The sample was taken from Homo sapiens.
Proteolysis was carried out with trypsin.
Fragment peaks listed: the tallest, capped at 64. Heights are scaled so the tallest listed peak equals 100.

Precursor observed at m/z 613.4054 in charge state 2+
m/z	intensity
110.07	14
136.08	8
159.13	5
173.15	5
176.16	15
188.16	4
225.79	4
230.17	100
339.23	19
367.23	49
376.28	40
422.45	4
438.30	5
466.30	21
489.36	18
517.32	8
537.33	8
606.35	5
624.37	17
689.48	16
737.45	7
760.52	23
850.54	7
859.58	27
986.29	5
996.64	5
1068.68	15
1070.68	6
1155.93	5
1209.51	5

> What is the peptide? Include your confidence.
[+229.1629]-HVASLIK[+229.1629], confident, 99%

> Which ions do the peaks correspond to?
[(110.07, "immonium H"), (230.17, "intact tag"), (339.23, "a1+"), (367.23, "b1+"), (376.28, "y1+"), (438.30, "a2+"), (466.30, "b2+"), (489.36, "y2+"), (537.33, "b3+"), (606.35, "b4-H2O+"), (624.37, "b4+"), (689.48, "y4+"), (737.45, "b5+"), (760.52, "y5+"), (850.54, "b6+"), (859.58, "y6+")]

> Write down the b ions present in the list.
b1, b2, b3, b4, b5 and b6.